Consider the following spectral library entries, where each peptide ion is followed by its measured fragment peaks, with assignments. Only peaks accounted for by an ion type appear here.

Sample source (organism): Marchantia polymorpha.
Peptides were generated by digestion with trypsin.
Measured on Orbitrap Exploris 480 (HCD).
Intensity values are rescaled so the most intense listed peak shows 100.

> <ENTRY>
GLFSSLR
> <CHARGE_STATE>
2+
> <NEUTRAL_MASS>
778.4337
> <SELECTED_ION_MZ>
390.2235
Mass, Rel. Int., annotation
120.081, 84, Imm-F
143.118, 100, a2
158.092, 4, y1-NH3
171.113, 14, b2
173.128, 3, internal SL-CO
175.119, 17, y1
201.123, 4, internal SL
207.112, 6, internal FS-CO
217.096, 1, internal FS-H2O
235.107, 3, internal FS
271.176, 5, y2-NH3
288.202, 2, y2
304.129, 5, internal FSS-H2O
305.171, 2, y5++
322.139, 2, internal FSS
358.207, 4, y3-NH3
375.234, 16, y3
381.219, 1, parent-H2O++
444.255, 3, y4-H2O
445.238, 4, y4-NH3
462.266, 65, y4
591.324, 8, y5-H2O
592.309, 4, y5-NH3
609.334, 88, y5
How sure: 99%

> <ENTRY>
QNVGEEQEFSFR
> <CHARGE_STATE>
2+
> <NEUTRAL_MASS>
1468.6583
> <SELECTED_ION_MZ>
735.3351
Mass, Rel. Int., annotation
120.081, 5, Imm-F
159.076, 3, internal GE-CO
175.119, 17, y1
186.123, 4, internal NV-CO
187.071, 7, internal GE
214.118, 2, internal NV
215.114, 3, a2
225.098, 32, b2-H2O
226.082, 21, b2-NH3
240.097, 3, internal EQ-H2O
243.108, 31, b2
258.108, 4, internal EQ
286.139, 4, internal VGE
305.160, 3, y2-NH3
316.114, 4, internal GEE
322.187, 7, y2
324.166, 9, b3-H2O
325.150, 15, b3-NH3
342.177, 8, b3
381.186, 3, b4-H2O
382.171, 10, b4-NH3
409.219, 20, y3
510.228, 3, b5-H2O
511.214, 3, b5-NH3
556.286, 22, y4
639.277, 3, b6-H2O
667.317, 3, y5-H2O
685.329, 19, y5
726.330, 37, parent-H2O++
796.361, 7, y6-NH3
813.387, 28, y6
924.422, 8, y7-H2O
925.411, 5, y7-NH3
942.430, 42, y7
1053.466, 4, y8-H2O
1071.472, 18, y8
1110.482, 9, y9-H2O
1128.493, 100, y9
1227.561, 42, y10
1324.577, 3, y11-NH3
1341.603, 7, y11
How sure: 99%

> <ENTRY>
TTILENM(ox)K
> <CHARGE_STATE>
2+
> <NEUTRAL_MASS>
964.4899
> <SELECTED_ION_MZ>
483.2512
Mass, Rel. Int., annotation
129.102, 37, y1-H2O
130.086, 100, y1-NH3
147.112, 19, y1
175.107, 82, a2
185.092, 42, b2-H2O
187.144, 38, internal TI-CO
197.128, 9, internal TI-H2O
199.180, 18, internal IL-CO
203.102, 60, b2
215.138, 13, internal TI
227.175, 8, internal IL
230.150, 7, y2-CH4SO
243.134, 7, internal LE
262.086, 8, internal NM(ox)
294.148, 19, y2
298.176, 30, b3-H2O
344.193, 22, y3-CH4SO
357.176, 11, internal LEN
391.163, 7, y3-NH3
408.190, 30, y3
473.235, 24, y4-CH4SO
504.213, 5, internal LENM(ox)
519.223, 16, y4-H2O
537.232, 39, y4
586.319, 65, y5-CH4SO
650.317, 84, y5
699.402, 56, y6-CH4SO
763.401, 39, y6
800.447, 4, y7-CH4SO
How sure: 99%

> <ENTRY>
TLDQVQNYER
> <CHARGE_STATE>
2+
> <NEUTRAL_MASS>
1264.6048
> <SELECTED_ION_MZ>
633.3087
Mass, Rel. Int., annotation
136.075, 3, Imm-Y
158.092, 2, y1-NH3
175.119, 21, y1
187.144, 100, a2
215.139, 23, b2
228.133, 3, internal QV
229.118, 3, internal LD
244.092, 15, internal DQ
287.134, 2, y2-NH3
304.161, 5, y2
312.154, 2, b3-H2O
330.165, 8, b3
343.160, 3, internal DQV
357.176, 3, internal LDQ
458.225, 3, b4
459.724, 3, y7-H2O++
467.224, 6, y3
564.239, 3, y4-NH3
581.266, 14, y4
691.313, 4, y5-H2O
692.299, 8, y5-NH3
709.325, 37, y5
808.393, 28, y6
919.424, 10, y7-NH3
936.451, 19, y7
1034.454, 7, y8-NH3
1051.478, 56, y8
How sure: 99%